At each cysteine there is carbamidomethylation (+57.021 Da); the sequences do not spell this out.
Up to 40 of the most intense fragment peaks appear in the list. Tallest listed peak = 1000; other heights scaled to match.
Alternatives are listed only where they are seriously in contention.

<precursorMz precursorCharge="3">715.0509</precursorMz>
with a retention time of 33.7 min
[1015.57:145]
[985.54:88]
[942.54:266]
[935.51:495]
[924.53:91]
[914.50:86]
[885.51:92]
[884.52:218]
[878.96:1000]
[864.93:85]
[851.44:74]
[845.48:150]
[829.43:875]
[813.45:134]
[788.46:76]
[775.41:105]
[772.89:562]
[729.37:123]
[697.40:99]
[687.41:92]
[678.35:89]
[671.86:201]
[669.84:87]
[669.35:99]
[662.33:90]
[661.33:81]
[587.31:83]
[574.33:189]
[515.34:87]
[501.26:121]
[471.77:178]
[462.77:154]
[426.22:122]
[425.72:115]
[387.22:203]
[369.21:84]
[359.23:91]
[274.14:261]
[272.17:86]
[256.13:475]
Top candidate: SSVIVLSDLLDENQDALRR
Match probability: 90%
Elemental formula: C90H155N27O33
Error: +1.3 ppm
Share of listed intensity explained: 59%
Bond coverage: 8 of 18
Protein: DUF58 domain-containing protein (MXAN_6611, Q1CXZ4)
Taxon: Myxococcus xanthus
Precursor neutral mass: 2142.131 Da
Order not shown by the fragments: S1-V3, L9-D11, E12-D15, A16-R19
Matched peaks: b3-H2O at 256.13, b3 at 274.14, a4 at 359.23, b4-H2O at 369.21, b4 at 387.22, y8++ at 501.26, y4 at 515.34, y11++ at 671.86, y12++ at 729.37, y13++ at 772.89, y14++ at 829.43, y15++ at 878.96, y16++ at 935.51
Probably co-isolated: QILSWYPSDNPGTLTNLAR [z=3] - y5 at 574.33, y6 at 687.41, y8 at 845.48, y9 at 942.54

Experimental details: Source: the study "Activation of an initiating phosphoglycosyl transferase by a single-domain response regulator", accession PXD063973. Material from Myxococcus xanthus DK 1622 was analysed. Experimental condition: strain: DK1622 background; material: cells. The peptides come from proteins digested with trypsin. The measurements used Orbitrap Exploris 480 as the mass spectrometer and HCD for fragmentation.